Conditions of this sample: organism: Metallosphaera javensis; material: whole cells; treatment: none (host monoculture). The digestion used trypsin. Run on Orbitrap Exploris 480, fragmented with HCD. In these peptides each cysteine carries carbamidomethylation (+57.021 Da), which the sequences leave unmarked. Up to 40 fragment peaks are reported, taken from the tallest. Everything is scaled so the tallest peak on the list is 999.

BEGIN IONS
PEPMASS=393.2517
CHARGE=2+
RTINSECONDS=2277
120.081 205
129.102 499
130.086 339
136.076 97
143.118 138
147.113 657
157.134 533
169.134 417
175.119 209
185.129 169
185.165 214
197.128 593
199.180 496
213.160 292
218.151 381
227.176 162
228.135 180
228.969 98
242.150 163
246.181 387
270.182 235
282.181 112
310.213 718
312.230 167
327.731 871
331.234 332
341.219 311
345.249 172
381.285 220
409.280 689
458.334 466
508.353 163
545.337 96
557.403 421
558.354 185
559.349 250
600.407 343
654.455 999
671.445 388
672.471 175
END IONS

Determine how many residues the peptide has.
It contains 7 residues.

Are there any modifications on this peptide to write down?
None.

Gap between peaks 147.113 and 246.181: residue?
The gap equals 99.068 and corresponds to valine (V), which has a residue mass of 99.068.

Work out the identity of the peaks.
y1+ at 147.11, y2+ at 246.18, y3+ at 345.25, y4+ at 458.33, y5+ at 557.40, y6+ at 654.46, y6++ at 327.73, y1-H2O+ at 129.10, y1-NH3+ at 130.09, internal PVL at 310.21, internal VLV at 312.23, internal PVLV at 409.28, internal PVLVV at 508.35

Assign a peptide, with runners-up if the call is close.
MPVLVVK [99%]

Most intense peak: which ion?
m/z 654.455 is assigned as y6+, that is, the last 6 residues (PVLVVK), charge 1+.

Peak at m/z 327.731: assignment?
Peak m/z 327.731 -> y6++: the last 6 residues (PVLVVK), charge 2+.